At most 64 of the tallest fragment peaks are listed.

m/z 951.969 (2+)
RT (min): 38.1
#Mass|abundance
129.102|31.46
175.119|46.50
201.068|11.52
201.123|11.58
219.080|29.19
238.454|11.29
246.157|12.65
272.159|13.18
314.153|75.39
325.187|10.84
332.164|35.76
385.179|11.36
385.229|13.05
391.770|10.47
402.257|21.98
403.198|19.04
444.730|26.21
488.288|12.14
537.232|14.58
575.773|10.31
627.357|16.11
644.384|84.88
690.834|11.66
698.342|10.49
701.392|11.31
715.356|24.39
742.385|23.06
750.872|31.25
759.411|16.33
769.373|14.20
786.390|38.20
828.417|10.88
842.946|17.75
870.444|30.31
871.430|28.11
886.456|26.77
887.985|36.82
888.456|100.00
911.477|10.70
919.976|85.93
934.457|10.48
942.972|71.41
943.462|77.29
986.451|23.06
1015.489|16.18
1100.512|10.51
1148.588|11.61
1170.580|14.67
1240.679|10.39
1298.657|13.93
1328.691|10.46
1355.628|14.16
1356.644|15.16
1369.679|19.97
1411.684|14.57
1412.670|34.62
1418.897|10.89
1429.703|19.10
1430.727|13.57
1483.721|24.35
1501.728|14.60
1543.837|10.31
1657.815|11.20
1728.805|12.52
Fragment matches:
y1: 175.119
b2-H2O: 201.068
SL internal: 201.123
b2: 219.080
y2: 246.157
SLA internal: 272.159
b3-H2O: 314.153
b3: 332.164
y3-NH3: 385.229
y3: 402.257
b4: 403.198
y5-NH3: 627.357
y5: 644.384
y14^2: 715.356
y6-NH3: 742.385
y15^2: 750.872
y6: 759.411
b10-H2O: 769.373
y16^2: 786.390
y7-H2O: 870.444
y7-NH3: 871.430
y18^2: 886.456
y7: 888.456
precursor-H2O^2: 942.972
precursor-NH3^2: 943.462
y8-NH3: 986.451
b12: 1015.489
y10-NH3: 1170.580
y14-H2O: 1411.684
y14-NH3: 1412.670
y14: 1429.703
y15-NH3: 1483.721
b18: 1728.805
Peptide matches:
  MSLAAGGGAALDEDLERAR (99%)
PTMs: none; Theoretical neutral mass: 1901.9265 Da; Measured neutral mass: 1901.923 Da; Stretches of unproven order: G6-D12, L15-E16

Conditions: Sample details: run type: standard. Fragmentation = HCD. Source: synthetic peptides.